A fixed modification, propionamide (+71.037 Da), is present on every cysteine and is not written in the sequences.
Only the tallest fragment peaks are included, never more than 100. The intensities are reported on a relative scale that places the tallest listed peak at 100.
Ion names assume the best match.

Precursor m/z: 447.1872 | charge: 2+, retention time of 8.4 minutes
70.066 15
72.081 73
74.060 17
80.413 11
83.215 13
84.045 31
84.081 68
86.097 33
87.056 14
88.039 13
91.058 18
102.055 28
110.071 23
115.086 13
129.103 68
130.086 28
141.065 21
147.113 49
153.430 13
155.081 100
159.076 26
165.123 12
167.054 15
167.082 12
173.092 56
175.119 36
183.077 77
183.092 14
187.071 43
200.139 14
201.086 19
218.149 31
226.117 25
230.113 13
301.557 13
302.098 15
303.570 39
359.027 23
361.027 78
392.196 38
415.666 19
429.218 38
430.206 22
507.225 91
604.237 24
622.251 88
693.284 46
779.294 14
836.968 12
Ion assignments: 147.113 y1+; 218.149 y2+; 392.196 y3+; 507.225 y4+; 622.251 y5+; 693.284 y6+; 201.086 b2+; 129.103 y1-H2O+; 130.086 y1-NH3+; 200.139 y2-H2O+; 604.237 y5-H2O+; 183.077 b2-H2O+; 102.055 a1+; 173.092 a2+; 302.098 internal ADD; 84.045 Imm-E-H2O; 84.081 Imm-K-NH3; 88.039 Imm-D
Best hit: EAADDCAK
Confidence: very high, 99%
Mods: only the fixed ones; Error: +0.2 ppm; Intensity explained: 49%; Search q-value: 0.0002; Source protein: Stalled ribosome sensor GCN1 (GCN1, A0A3Q1N191); Residues: 1491-1498; Organism: Bos taurus; Neutral mass: 892.360 Da; Order not shown by the fragments: E1-A2

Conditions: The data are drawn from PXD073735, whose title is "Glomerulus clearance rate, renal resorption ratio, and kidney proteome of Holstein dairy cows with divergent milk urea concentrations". Species of origin: Bos taurus. Conditions of this sample: strain: German Holstein; material: kidney cortex and medulla; medium: total mixed ration, 15% crude protein. Digest: trypsin. The spectra were recorded on Q Exactive HF.